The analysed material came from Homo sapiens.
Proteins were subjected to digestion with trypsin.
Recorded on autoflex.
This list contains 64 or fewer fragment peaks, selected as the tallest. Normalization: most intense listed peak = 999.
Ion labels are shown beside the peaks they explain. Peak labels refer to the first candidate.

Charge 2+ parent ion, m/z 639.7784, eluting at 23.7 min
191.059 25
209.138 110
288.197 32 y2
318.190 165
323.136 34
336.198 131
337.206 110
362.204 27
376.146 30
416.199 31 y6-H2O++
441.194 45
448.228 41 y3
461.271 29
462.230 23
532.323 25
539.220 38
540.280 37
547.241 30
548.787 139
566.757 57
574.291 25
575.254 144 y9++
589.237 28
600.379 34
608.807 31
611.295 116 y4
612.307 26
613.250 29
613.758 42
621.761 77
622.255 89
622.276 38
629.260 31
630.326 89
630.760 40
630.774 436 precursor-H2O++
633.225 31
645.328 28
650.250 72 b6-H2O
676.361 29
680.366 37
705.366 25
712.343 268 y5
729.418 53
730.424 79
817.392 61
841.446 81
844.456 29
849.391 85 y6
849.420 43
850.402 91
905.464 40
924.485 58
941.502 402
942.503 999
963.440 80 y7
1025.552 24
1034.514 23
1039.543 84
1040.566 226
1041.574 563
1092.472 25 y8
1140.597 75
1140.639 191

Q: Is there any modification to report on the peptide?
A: Yes, record carbamidomethylation on C8.

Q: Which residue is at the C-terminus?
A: Arginine [R].

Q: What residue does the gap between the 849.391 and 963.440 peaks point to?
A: Subtraction gives 114.049, which matches the residue mass of asparagine (N) (114.043).

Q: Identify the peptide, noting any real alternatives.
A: EGENHTYC[Carbamidomethyl]IR [almost certain, 99%]

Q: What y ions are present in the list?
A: y2, y3, y4, y5, y6, y7, y8 and y9.

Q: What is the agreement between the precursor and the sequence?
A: The mass error is -2.8 ppm, as the calculated m/z is 639.7802.

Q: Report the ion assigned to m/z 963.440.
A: You are looking at y7 at m/z 963.440, which corresponds to the last 7 residues (NHTYCIR), charge 1+.

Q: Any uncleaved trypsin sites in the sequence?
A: No.